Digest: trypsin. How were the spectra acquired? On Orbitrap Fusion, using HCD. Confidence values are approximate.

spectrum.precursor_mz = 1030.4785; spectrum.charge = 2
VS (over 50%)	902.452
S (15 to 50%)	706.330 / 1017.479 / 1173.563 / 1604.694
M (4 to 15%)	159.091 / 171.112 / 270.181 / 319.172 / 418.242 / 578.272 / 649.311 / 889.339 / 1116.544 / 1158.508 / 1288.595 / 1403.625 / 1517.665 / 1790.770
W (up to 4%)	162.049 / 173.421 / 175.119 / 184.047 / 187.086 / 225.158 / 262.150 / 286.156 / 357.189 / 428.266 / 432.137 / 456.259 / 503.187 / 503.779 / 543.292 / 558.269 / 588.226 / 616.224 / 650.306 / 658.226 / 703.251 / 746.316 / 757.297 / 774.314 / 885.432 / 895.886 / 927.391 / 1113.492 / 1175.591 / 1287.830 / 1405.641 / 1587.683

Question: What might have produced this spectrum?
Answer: VAVWSNDDGVDPVGAC[Carbamidomethyl]VGSR, near certain

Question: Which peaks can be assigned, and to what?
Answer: 175.119 -> y(1), 262.150 -> y(2), 319.172 -> y(3), 418.242 -> y(4), 578.272 -> y(5), 649.311 -> y(6), 706.330 -> y(7), 902.452 -> y(9), 1017.479 -> y(10), 1116.544 -> y(11), 1173.563 -> y(12), 1288.595 -> y(13), 1403.625 -> y(14), 1517.665 -> y(15), 1604.694 -> y(16), 1790.770 -> y(17), 895.886 -> y(17)^2, 171.112 -> b(2), 270.181 -> b(3), 456.259 -> b(4), 543.292 -> b(5), 1158.508 -> b(11), 885.432 -> y(9)-NH3, 1587.683 -> y(16)-NH3, 927.391 -> b(9)-NH3, 428.266 -> a(4), 286.156 -> internal VW, 432.137 -> internal SNDD, 503.187 -> internal WSND, 159.091 -> immonium W

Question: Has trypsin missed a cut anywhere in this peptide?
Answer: Zero missed sites.

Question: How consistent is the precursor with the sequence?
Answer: The mass error is -0.2 ppm, as the calculated m/z is 1030.4787.

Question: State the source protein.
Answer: Transcription termination/antitermination protein NusA (nusA, A0A0D8FWS4), residues 216 to 235.

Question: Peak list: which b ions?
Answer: b2, b3, b4, b5 and b11.